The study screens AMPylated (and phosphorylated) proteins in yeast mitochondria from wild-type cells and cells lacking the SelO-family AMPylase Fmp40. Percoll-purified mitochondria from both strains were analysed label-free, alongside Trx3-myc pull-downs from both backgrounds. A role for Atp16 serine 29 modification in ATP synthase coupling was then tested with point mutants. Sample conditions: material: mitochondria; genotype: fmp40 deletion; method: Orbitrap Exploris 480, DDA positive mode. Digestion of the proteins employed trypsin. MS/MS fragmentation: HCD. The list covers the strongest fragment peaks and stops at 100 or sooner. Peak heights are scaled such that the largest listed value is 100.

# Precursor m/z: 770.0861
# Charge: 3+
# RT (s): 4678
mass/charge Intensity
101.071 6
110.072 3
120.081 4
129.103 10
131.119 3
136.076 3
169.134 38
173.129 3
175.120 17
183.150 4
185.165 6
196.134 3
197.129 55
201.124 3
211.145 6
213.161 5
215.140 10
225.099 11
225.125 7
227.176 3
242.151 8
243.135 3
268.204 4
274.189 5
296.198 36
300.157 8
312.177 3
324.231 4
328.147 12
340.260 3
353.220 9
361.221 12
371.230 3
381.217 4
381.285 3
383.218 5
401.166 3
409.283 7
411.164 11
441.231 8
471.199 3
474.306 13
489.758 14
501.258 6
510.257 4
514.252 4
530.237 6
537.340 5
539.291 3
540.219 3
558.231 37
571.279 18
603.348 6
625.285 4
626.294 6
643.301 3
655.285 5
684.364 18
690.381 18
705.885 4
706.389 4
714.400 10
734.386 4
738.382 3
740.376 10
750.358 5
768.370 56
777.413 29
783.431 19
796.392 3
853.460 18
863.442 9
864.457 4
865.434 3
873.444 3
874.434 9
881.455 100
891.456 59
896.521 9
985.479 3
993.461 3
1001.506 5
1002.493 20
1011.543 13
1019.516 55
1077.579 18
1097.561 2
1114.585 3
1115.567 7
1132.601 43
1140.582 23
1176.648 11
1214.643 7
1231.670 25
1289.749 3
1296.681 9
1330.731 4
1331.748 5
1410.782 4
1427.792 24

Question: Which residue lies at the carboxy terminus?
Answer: Arginine, written R.

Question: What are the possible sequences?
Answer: {"SHGEFPLIPVVLQNSSELSVR": "confident, 99%"}

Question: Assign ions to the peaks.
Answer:
* 881.455 = b8
* 891.456 = y8
* 768.370 = b7
* 1019.516 = y9
* 197.129 = internal-PV
* 1132.601 = y10
* 169.134 = internal-PV-28
* 558.231 = b5
* 296.198 = internal-PVV
* 777.413 = y7
* 1231.670 = y11
* 1427.792 = y13
* 1002.493 = y9-17
* 1077.579 = b10
* 853.460 = b16^2+
* 690.381 = y6
* 175.120 = y1
* 489.758 = b9^2+
* 474.306 = y4
* 328.147 = b6^2+
* 361.221 = y3
* 1176.648 = b11
* 225.099 = b2
* 411.164 = b4
* 714.400 = y13^2+
* 215.140 = internal-EL-28
* 740.376 = a7
* 863.442 = b8-18
* 874.434 = y8-17
* 242.151 = internal-LQ
* 441.231 = b8^2+
* 409.283 = internal-IPVV
* 225.125 = internal-EL-18
* 1115.567 = y10-17
* 1214.643 = y11-17
* 603.348 = y5
* 211.145 = internal-PL
* 101.071 = Q immonium
* 530.237 = a5
* 185.165 = internal-VL-28
* 501.258 = y9-18^2+
* 537.340 = internal-PVVLQ
* 655.285 = b6
* 1001.506 = y9-18
* 750.358 = b7-18
* 213.161 = internal-VL
* 274.189 = y2
* 706.389 = y13-17^2+ isotope
* 120.081 = F immonium
* 510.257 = y9^2+
* 705.885 = y13-17^2+
* 1330.731 = y12
* 324.231 = internal-PLI
* 183.150 = internal-PL-28
* 110.072 = H immonium
* 873.444 = y8-18
* 471.199 = internal-HGEF
* 539.291 = b10^2+
* 227.176 = internal-LI
* 243.135 = internal-EL
* 1114.585 = y10-18
* 540.219 = b5-18
* 201.124 = internal-LS
* 173.129 = internal-LS-28

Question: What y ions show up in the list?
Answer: y1, y2, y3, y4, y5, y6, y7, y8, y9, y10, y11, y12 and y13.

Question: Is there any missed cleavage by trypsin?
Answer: Missed cleavages: none.

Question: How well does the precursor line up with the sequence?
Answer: The expected m/z is 770.0814, making the error +6.1 ppm.

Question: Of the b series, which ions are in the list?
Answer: b2, b4, b5, b6, b7, b8, b9, b10, b11 and b16.